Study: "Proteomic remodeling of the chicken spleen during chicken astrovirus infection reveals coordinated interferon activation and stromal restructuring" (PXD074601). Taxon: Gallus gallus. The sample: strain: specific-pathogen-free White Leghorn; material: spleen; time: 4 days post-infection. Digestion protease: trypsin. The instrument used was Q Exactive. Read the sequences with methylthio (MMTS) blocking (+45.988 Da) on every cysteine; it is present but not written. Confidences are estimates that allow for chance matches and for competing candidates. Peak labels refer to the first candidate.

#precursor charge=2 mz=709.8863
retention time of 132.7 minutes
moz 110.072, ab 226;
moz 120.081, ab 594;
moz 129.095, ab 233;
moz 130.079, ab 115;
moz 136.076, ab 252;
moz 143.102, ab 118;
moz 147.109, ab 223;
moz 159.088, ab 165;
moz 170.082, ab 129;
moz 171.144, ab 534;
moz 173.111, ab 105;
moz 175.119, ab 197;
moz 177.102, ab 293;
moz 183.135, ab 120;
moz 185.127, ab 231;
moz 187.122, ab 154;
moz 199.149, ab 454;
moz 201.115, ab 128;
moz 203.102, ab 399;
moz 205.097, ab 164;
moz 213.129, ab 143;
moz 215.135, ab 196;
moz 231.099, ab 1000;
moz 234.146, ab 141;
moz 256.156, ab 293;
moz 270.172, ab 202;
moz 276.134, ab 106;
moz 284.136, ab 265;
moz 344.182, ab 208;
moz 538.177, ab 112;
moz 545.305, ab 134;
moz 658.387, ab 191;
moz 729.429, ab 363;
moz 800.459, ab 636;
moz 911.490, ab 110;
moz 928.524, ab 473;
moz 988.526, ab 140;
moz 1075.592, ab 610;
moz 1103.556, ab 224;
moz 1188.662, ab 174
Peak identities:
  175.119 y1
  545.305 y4
  658.387 y5
  729.429 y6
  800.459 y7
  928.524 y8
  1075.592 y9
  1188.662 y10
  231.099 b2
  344.182 b3
  911.490 y8-NH3
  203.102 a2
  185.127 AL internal
  276.134 FQ internal
  120.081 imm(F)
What it could be:
1. TEIFQAALEQLR	99%
PTMs: none
Error: +1.1 ppm
Intensity explained: 51%
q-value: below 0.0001
Species: Gallus gallus
Precursor neutral mass: 1417.758 Da
Stretches of unproven order: T1-E2, E9-L11